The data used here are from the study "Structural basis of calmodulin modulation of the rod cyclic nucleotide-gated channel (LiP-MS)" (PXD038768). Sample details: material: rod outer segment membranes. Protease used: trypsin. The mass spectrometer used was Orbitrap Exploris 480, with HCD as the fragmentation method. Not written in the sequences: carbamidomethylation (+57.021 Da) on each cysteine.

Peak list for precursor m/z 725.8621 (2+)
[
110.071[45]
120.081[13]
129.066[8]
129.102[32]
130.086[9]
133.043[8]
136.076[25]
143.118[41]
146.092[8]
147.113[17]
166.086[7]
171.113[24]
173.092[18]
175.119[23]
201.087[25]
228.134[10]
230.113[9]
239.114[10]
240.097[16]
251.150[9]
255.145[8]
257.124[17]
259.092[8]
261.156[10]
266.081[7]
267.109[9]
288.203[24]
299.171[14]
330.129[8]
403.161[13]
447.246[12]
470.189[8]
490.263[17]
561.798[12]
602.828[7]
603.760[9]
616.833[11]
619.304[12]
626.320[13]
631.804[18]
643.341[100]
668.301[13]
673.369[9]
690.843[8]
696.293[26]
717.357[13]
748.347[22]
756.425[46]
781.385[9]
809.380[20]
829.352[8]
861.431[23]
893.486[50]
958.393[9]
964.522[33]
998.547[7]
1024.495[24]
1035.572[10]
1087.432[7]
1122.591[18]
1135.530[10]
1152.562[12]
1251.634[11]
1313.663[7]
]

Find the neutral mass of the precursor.
Result 1449.710 Da; calc: (m/z − 1.00728) × 2.

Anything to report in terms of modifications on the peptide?
No.

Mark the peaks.
129.102 (y1-H2O), 130.086 (y1-NH3), 136.076 (imm Y), 143.118 (a2), 147.113 (y1), 171.113 (b2), 261.156 (y2), 299.171 (b3), 490.263 (y4), 619.304 (y5), 631.804 (y10-H2O^2), 748.347 (y6), 861.431 (y7), 1024.495 (y8), 1135.530 (y9-NH3), 1152.562 (y9)

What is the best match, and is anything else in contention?
AVQQYLEETQNK [0.99]